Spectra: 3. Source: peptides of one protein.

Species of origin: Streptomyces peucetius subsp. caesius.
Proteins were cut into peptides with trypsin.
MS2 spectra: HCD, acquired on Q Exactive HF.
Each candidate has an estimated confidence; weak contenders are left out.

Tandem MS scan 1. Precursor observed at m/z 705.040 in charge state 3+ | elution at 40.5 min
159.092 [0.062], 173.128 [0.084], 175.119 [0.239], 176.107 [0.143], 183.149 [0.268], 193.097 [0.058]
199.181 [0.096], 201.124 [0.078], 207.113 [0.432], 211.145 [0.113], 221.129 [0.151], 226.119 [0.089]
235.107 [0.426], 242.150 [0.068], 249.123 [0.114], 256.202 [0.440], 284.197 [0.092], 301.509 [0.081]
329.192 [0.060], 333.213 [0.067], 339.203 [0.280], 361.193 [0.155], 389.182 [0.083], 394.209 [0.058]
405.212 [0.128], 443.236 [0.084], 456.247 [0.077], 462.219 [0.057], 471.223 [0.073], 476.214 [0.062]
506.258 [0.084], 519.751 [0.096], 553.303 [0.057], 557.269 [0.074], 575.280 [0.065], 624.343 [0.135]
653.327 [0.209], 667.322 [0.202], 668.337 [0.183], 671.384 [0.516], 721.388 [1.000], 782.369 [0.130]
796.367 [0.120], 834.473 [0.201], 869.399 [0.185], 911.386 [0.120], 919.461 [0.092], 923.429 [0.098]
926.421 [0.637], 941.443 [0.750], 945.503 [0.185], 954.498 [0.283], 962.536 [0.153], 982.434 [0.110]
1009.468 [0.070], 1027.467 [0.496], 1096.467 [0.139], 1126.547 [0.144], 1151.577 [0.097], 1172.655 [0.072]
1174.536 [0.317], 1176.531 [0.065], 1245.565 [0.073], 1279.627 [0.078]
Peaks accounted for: [(333.213, "y3 +SVK"), (553.303, "y5 +GY"), (624.343, "y6 +A"), (721.388, "y7 +P"), (361.193, "y7²⁺"), (834.473, "y8 +I"), (962.536, "y9 +Q"), (1172.655, "y11 +PI"), (329.192, "b3 +TAR"), (443.236, "b4 +N"), (668.337, "b6 +PQ"), (941.443, "b9 +TGD"), (471.223, "b9²⁺"), (519.751, "b10²⁺ +P"), (1151.577, "b11 +I"), (1279.627, "b12 +Q"), (945.503, "y9-NH3"), (923.429, "b9-H2O"), (462.219, "b9-H2O²⁺"), (226.119, "internal PAG"), (339.203, "internal PIQ"), (389.182, "internal PAGY"), (476.214, "internal PAGYS"), (575.280, "internal PAGYSV")]
Assignment: TARNPQTGDPIQIPAGYSVK (confidence 99%)
Probably mixed in: YAFTGSEFTTER [z=2] - y1 175.119, b2 235.107, y3 405.212, y4 506.258, y5 653.327, y6 782.369, y7 869.399, y8 926.421, y9 1027.467, y10 1174.536

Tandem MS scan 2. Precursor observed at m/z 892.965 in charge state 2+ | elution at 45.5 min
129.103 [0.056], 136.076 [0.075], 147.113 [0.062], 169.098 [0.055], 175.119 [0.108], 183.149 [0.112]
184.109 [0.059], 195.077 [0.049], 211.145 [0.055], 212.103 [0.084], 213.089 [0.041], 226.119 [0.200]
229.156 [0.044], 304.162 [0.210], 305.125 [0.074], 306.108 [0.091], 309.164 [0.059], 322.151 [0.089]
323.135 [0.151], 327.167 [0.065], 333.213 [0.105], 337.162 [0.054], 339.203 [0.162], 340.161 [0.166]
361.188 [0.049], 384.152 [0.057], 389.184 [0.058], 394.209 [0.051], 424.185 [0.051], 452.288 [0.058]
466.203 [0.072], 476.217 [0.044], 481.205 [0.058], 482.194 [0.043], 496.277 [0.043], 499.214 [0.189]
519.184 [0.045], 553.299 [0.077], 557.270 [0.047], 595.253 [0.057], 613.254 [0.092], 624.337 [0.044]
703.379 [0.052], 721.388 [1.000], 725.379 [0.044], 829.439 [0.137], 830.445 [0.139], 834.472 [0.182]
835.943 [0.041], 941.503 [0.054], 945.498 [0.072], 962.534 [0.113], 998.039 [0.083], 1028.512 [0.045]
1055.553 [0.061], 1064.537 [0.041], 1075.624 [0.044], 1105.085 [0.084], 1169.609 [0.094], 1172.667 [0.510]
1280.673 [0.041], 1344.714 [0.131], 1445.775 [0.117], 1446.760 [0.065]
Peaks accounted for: [(147.113, "y1 +K"), (333.213, "y3 +SV"), (496.277, "y4 +Y"), (553.299, "y5 +G"), (624.337, "y6 +A"), (721.388, "y7 +P"), (834.472, "y8 +I"), (962.534, "y9 +Q"), (1075.624, "y10 +I"), (1172.667, "y11 +P"), (1344.714, "y13 +GD"), (1445.775, "y14 +T"), (835.943, "y16²⁺ +PQ"), (212.103, "b2 +NP"), (340.161, "b3 +Q"), (613.254, "b6 +TGD"), (1064.537, "b10"), (129.103, "y1-H2O"), (229.156, "y2-NH3"), (703.379, "y7-H2O"), (945.498, "y9-NH3"), (195.077, "b2-NH3"), (322.151, "b3-H2O"), (323.135, "b3-NH3"), (424.185, "b4-NH3"), (481.205, "b5-NH3"), (595.253, "b6-H2O"), (184.109, "a2"), (169.098, "internal PA"), (183.149, "internal PI-CO"), (211.145, "internal PI"), (213.089, "internal DP"), (226.119, "internal PQ"), (327.167, "internal PQT"), (339.203, "internal PIQ"), (389.184, "internal PAGY"), (452.288, "internal PIQI"), (476.217, "internal PAGYS"), (499.214, "internal PQTGD"), (136.076, "immonium Y")]
Assignment: NPQTGDPIQIPAGYSVK (confidence 99%)

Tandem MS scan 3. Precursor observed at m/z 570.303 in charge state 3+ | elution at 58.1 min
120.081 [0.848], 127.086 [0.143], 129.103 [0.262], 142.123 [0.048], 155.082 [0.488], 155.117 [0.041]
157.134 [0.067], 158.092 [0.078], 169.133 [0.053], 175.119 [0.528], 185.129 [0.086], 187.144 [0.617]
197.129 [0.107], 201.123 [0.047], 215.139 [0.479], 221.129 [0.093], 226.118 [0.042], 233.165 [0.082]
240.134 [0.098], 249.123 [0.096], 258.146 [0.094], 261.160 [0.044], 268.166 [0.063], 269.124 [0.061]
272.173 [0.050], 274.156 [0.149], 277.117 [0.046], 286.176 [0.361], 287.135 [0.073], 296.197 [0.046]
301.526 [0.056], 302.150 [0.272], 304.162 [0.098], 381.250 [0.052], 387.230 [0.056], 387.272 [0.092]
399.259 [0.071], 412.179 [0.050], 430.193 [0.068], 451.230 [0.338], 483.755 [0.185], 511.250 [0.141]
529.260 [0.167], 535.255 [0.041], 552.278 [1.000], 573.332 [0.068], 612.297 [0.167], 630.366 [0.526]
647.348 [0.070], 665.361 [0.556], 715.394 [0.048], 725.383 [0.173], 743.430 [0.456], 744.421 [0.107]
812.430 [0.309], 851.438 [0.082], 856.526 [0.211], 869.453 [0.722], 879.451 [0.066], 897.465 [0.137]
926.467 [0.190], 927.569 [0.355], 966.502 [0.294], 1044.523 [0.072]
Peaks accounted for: [(175.119, "y1 +R"), (304.162, "y2 +E"), (451.230, "y3 +F"), (226.118, "y3²⁺"), (552.278, "y4 +T"), (665.361, "y5 +L"), (812.430, "y6 +F"), (869.453, "y7 +G"), (966.502, "y8 +P"), (483.755, "y8²⁺"), (430.193, "b4"), (529.260, "b5 +V"), (897.465, "b9"), (1044.523, "b10 +F"), (158.092, "y1-NH3"), (287.135, "y2-NH3"), (535.255, "y4-NH3"), (647.348, "y5-H2O"), (851.438, "y7-H2O"), (412.179, "b4-H2O"), (511.250, "b5-H2O"), (612.297, "b6-H2O"), (725.383, "b7-H2O"), (879.451, "b9-H2O"), (127.086, "internal PG-CO"), (155.082, "internal PG"), (187.144, "internal TI-CO"), (197.129, "internal TI-H2O"), (201.123, "internal VT"), (215.139, "internal TI"), (221.129, "internal TF-CO"), (233.165, "internal FL-CO"), (240.134, "internal EK-H2O"), (249.123, "internal TF"), (258.146, "internal EK"), (261.160, "internal FL"), (268.166, "internal IPG"), (277.117, "internal FE"), (302.150, "internal PGF"), (120.081, "immonium F")]
Assignment: GDEKVTIPGFLTFER (confidence 99%)

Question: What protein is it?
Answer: HU family DNA-binding protein (OGH68_13450, A0ABY6I5X0).

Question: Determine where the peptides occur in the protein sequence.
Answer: GDEKVTIPGFLTFER (39-53), TARNPQTGDPIQIPAGYSVK (60-79), NPQTGDPIQIPAGYSVK (63-79).

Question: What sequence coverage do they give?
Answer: Sequence coverage: 35/93 residues, 38%.